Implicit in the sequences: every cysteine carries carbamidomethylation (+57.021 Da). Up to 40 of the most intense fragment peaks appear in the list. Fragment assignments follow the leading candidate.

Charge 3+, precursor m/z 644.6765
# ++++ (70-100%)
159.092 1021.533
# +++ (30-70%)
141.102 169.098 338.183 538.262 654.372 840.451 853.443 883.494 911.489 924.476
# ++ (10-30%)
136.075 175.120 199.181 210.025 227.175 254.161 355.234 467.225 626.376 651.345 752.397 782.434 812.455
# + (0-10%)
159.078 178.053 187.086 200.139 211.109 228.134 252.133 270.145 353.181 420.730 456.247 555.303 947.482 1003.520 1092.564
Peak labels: 175.12 = y1; 338.18 = y2; 467.23 = y3; 538.26 = y4; 651.35 = y5; 752.40 = y6; 853.44 = y7; 924.48 = y8; 1021.53 = y9; 1092.56 = y10; 254.16 = b2; 555.30 = b5; 654.37 = b6; 840.45 = b7; 420.73 = b7++; 911.49 = b8; 456.25 = b8++; 1003.52 = y9-H2O; 626.38 = a6; 812.46 = a7; 883.49 = a8; 141.10 = internal AP-CO; 169.10 = internal AP; 252.13 = internal PAT-H2O; 270.15 = internal PAT; 136.08 = immonium Y; 159.09 = immonium W
Possible sequences:
1. PRPFGVWAPATTLAEYR	very strong, 99%
Chemical formula: C91H134N24O23; Share of listed intensity explained: 85%; Bonds covered: 13 of 16; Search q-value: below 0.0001; Measured neutral mass: 1931.008 Da; Residues whose order the peaks leave open: P1-R2, P3-G5

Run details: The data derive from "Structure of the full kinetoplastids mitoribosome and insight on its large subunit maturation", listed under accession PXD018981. The study's record names Leishmania tarentolae and Trypanosoma cruzi cruzi. For digestion, trypsin was used. Spectra from Q Exactive, fragmentation method HCD.